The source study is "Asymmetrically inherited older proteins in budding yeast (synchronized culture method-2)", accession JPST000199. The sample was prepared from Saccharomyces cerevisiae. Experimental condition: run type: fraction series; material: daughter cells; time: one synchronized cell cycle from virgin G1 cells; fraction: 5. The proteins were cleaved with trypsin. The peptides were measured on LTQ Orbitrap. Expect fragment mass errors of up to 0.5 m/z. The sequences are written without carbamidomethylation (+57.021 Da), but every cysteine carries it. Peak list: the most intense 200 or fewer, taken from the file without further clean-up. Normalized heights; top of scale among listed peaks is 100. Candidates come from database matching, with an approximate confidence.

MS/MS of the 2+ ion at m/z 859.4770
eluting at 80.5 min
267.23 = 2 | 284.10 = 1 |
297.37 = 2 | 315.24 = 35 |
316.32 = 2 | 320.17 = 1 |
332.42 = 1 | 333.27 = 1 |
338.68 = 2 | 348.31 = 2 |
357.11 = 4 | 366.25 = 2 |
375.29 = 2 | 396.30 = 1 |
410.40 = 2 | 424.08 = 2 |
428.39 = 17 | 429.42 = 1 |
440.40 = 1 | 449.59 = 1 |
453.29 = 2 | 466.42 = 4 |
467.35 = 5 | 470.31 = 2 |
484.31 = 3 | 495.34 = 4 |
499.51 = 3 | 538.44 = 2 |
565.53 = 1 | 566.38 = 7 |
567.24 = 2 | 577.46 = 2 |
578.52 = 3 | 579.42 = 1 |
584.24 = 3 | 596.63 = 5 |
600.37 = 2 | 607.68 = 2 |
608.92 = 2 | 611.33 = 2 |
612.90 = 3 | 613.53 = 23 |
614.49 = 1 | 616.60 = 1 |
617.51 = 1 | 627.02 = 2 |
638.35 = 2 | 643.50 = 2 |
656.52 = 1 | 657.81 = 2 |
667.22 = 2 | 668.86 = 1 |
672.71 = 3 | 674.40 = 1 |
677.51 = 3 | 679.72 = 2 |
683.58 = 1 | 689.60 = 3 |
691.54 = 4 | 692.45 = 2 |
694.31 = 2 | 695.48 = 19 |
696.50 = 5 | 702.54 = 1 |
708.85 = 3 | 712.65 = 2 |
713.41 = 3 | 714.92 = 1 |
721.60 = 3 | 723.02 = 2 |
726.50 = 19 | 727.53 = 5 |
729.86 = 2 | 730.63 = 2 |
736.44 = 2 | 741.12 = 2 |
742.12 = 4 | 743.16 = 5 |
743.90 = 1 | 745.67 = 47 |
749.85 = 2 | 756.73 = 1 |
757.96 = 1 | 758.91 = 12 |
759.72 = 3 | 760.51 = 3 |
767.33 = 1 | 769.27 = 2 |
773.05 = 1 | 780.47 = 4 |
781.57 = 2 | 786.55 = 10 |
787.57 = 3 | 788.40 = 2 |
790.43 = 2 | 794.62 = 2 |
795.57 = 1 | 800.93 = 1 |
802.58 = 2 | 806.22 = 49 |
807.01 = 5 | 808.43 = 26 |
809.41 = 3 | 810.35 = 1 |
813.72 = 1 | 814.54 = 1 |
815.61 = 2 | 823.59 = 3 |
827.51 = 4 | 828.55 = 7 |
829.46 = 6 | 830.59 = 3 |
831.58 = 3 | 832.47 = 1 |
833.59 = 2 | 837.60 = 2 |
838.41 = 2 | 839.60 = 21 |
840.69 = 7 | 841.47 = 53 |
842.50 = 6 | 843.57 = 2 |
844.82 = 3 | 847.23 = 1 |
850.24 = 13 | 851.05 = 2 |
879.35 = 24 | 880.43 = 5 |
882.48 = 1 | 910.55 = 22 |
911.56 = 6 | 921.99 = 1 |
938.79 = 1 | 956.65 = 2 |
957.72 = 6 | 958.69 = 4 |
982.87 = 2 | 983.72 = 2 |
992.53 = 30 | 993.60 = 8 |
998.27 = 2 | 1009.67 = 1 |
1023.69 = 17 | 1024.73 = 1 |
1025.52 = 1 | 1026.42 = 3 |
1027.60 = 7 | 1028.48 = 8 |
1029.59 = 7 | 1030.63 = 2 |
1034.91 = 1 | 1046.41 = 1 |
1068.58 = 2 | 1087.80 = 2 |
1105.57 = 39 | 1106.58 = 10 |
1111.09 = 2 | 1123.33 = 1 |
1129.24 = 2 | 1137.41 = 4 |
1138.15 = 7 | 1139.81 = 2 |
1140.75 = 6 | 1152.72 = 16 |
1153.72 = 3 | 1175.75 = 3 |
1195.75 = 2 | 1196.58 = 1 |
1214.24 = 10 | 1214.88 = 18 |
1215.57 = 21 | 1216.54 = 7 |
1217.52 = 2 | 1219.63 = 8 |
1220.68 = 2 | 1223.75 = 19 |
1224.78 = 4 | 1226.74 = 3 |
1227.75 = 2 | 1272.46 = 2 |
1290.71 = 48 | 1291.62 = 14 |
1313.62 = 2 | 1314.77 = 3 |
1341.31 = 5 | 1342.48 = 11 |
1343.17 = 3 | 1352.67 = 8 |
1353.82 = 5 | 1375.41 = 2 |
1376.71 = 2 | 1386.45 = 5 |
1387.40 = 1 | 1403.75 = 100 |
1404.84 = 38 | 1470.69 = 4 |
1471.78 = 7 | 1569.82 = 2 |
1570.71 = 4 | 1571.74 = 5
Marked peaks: 315.24 y3, 428.39 y4, 613.53 y6, 726.50 y7, 839.60 y8, 910.55 y9, 1023.69 y10, 1152.72 y11, 1223.75 y12, 745.67 y14++, 366.25 b3, 495.34 b4, 566.38 b5, 695.48 b6, 808.43 b7, 879.35 b8, 992.53 b9, 1105.57 b10, 1219.63 b11, 1290.71 b12, 1403.75 b13, 786.55 b15++, 467.35 a4, 780.47 a7, 429.42 y4 M+1, 567.24 b5 M+1, 614.49 y6 M+1, 696.50 b6 M+1, 727.53 y7 M+1, 809.41 b7 M+1, 840.69 y8 M+1, 880.43 b8 M+1, 911.56 y9 M+1, 993.60 b9 M+1, 1024.73 y10 M+1, 1106.58 b10 M+1, 1153.72 y11 M+1, 1220.68 b11 M+1, 1224.78 y12 M+1, 1291.62 b12 M+1, 1404.84 b13 M+1
Proposed peptides: {"VEHEAELALLNALPAK": "99%"}
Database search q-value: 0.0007 | Source protein: Nuclear GTP-binding protein NUG1 (NUG1, P40010) | Protein positions: 352-367 | Measured neutral mass: 1716.939 Da